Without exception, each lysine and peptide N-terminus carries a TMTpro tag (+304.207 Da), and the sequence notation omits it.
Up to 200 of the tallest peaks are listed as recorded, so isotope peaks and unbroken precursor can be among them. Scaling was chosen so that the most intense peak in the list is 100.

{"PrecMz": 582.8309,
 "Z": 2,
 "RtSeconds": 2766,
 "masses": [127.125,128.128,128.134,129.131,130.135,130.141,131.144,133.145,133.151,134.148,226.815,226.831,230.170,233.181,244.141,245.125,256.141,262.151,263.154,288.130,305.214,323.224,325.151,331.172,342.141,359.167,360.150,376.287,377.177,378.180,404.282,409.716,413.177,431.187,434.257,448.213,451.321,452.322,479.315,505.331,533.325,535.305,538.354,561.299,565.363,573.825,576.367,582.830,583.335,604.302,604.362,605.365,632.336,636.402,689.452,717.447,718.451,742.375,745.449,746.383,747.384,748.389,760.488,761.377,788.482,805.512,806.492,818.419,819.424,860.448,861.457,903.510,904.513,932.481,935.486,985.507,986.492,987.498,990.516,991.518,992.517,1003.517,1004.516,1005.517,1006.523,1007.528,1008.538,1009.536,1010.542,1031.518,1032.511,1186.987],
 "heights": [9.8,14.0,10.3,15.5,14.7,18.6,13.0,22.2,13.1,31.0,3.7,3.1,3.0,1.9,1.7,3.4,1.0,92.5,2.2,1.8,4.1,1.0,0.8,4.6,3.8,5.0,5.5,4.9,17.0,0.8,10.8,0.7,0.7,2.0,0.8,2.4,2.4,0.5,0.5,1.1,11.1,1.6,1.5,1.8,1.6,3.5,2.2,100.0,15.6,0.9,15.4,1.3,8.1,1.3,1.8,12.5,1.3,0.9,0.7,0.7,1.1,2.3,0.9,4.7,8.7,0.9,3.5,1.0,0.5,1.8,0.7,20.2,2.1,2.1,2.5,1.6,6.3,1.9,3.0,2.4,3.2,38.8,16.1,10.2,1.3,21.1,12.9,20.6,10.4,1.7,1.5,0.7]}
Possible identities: {"VEALAN[Deamidated]SR": 0.99}
Formula: C43[13C]7H86N12[15N]2O17; Mass error: +0.1 ppm; Cleavages seen: 6 of 7; Protein match: Major outer membrane protein (Bd0427, Q6MQN4); Protein positions: 25-32; Observed mass: 1163.647 Da; Residues the ladder does not order: S7-R8
Peak labels:
262.15	y2
377.18	y3
448.21	y4
561.30	y5
632.34	y6
761.38	y7
404.28	b1
533.33	b2
604.36	b3
717.45	b4
788.48	b5
903.51	b6
244.14	y2-H2O
245.13	y2-NH3
359.17	y3-H2O
360.15	y3-NH3
431.19	y4-NH3
376.29	a1
505.33	a2
576.37	a3
689.45	a4
760.49	a5
573.83	precursor-H2O²⁺
582.83	precursor²⁺
305.21	whole tag
127.13	tag reporter
128.13	tag reporter
128.13	tag reporter
129.13	tag reporter
130.14	tag reporter
130.14	tag reporter
131.14	tag reporter
133.15	tag reporter
133.15	tag reporter
134.15	tag reporter
263.15	y2+i
378.18	y3+i
583.34	precursor²⁺+i
605.37	b3+i
718.45	b4+i
904.51	b6+i

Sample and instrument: enzyme=trypsin. The data come from Orbitrap Fusion Lumos.